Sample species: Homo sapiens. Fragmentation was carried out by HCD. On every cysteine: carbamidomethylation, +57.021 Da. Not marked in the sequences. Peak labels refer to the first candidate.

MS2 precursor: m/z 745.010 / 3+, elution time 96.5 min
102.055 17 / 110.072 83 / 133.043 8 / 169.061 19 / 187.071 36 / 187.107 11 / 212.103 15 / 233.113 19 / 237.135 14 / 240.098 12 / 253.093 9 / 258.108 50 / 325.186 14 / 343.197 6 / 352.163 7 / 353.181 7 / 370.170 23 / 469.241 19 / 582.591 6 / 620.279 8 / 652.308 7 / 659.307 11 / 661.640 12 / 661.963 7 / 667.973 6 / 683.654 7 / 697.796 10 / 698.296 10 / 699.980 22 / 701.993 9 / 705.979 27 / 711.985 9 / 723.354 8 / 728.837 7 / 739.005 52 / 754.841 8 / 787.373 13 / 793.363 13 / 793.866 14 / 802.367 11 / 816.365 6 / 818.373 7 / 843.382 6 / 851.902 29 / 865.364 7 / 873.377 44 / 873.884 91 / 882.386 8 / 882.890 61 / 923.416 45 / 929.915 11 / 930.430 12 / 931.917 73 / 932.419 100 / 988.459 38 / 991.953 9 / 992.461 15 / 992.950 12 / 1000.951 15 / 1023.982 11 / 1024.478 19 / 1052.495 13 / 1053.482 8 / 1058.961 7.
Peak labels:
102.055	a1
110.072	H immonium
133.043	C(cam) immonium
169.061	b2-H2O
187.071	b2
233.113	y2
237.135	internal-VH
240.098	b3-H2O
253.093	internal-HD
258.108	b3
352.163	y3-H2O
353.181	b4-H2O
370.170	y3
469.241	y4
659.307	y16 3+
701.993	y18 3+
739.005	parent-H2O 3+
787.373	y13 2+
816.365	b14-H2O 2+
843.382	y14-NH3 2+
851.902	y14 2+
873.884	b15-H2O 2+
882.890	b15 2+
923.416	b16-H2O 2+
931.917	y15 2+
932.419	b16 2+
988.459	y16 2+
991.953	b17-H2O 2+
992.461	b17-H2O 2+ 13C
1000.951	b17 2+
1023.982	y17 2+
1024.478	y17 2+ 13C
1052.495	y18 2+
Peptide matches:
1. EGALCEENMRGVRFDVHDV, probability 0.99
Modified residues: only the fixed ones | Formula: C92H145N29O32S2 | Calculated monoisotopic mass: 2232.0052 Da | Intensity explained: 73% | Protein's organism: Homo sapiens | Residues the ladder does not order: E7-D15, D18-V19